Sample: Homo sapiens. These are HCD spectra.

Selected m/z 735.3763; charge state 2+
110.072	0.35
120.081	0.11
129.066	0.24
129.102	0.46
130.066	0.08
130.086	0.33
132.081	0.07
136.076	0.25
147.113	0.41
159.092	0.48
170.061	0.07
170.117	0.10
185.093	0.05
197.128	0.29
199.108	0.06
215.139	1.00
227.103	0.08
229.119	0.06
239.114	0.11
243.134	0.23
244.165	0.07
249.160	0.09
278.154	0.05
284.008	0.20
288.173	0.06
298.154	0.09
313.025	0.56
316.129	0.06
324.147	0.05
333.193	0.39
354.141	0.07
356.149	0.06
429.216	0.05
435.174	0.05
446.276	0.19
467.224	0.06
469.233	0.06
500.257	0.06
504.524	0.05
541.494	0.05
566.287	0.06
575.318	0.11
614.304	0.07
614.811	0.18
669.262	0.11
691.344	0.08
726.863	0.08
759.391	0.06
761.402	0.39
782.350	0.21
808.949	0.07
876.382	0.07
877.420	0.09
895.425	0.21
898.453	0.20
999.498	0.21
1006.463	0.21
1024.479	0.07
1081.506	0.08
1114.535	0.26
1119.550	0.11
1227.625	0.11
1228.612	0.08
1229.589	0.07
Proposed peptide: EILDTHWELWK
Confidence: 99%
Modified residues: none
Intensity explained: 63%
Source protein: Cathepsin K (CTSK, P43235)
Species: Homo sapiens
Neutral mass: 1468.738 Da
Order not shown by the fragments: E1-I2
Marked peaks: a2+ (215.14), imm W (159.09), y1-H2O+ (129.10), y1+ (147.11), y2+ (333.19), y5+ (761.40), imm H (110.07), y1-NH3+ (130.09), y8+ (1114.54), b2+ (243.13), b8-H2O+ (1006.46), y7+ (999.50), b7+ (895.43), y6+ (898.45), y3+ (446.28), b9-H2O+ (1119.55), y4+ (575.32), y9+ (1227.63), internal TH (239.11), b7-H2O+ (877.42), b6-H2O+ (691.34), parent-NH3++ (726.86), b8+ (1024.48), internal DTH (354.14), y9++ (614.30), internal LDTH (467.22), y7++ (500.26), internal WE (316.13), internal LD (229.12), internal WEL (429.22), internal HW (324.15)